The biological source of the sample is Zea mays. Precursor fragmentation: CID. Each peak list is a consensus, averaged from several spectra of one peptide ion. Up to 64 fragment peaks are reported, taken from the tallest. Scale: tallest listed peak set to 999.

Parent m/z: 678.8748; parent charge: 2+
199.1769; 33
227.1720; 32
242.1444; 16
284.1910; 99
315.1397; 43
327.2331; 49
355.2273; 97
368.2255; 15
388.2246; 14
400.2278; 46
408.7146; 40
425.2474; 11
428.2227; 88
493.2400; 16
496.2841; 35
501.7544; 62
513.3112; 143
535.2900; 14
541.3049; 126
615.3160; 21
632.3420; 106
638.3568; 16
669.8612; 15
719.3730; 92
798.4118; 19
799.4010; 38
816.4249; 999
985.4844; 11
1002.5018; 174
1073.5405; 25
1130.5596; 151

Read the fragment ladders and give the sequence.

Precursor: m/z 678.8748; charge: 2+; neutral mass: 1355.735 Da.

y ladder, starting at 19.018 for water plus a proton, read from the C-terminus:
y ion 388.2246: +369.2068 = an unresolved gap
y ion 535.2900: +147.0654 = F
y ion 632.3420: +97.0520 = P
y ion 719.3730: +87.0310 = S
y ion 816.4249: +97.0519 = P
y ion 1002.5018: +186.0769 = W
y ion 1073.5405: +71.0387 = A
y ion 1130.5596: +57.0191 = G
Going from the last y ion to the whole peptide (MH+): 226.18 = possibly L/I + L/I

The b ladder begins at 1.007 (a proton) and is read from the N-terminus:
b2 227.1720: +226.1647 = possibly L/I + L/I
b3 284.1910: +57.0190 = G
b4 355.2273: +71.0363 = A
b5 541.3049: +186.0776 = W
b6 638.3568: +97.0519 = P

Reading, N- to C-terminus: [226.1647 Da]GAWPSPF[369.2068 Da] (unresolved stretches are given as masses).

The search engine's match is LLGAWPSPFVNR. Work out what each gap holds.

226.1647 = LL (calculated 226.168)
369.2068 = VNR (calculated 369.212)
Peptide mass: 1355.735 Da (calculated).

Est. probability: 0.99
Assignments: 199.1769 is a2+, 227.1720 is b2+, 242.1444 is int LGA, 284.1910 is b3+, 315.1397 is int GAW, 327.2331 is a4+, 355.2273 is b4+, 388.2246 is y3+, 408.7146 is y7++, 428.2227 is int LGAW, 493.2400 is y8-NH3++, 501.7544 is y8++, 513.3112 is a5+, 535.2900 is y4+, 541.3049 is b5+, 615.3160 is y5-NH3+, 632.3420 is y5+, 638.3568 is b6+, 669.8612 is precursor-H2O++, 719.3730 is y6+, 798.4118 is y7-H2O+, 799.4010 is y7-NH3+, 816.4249 is y7+, 1002.5018 is y8+, 1073.5405 is y9+, 1130.5596 is y10+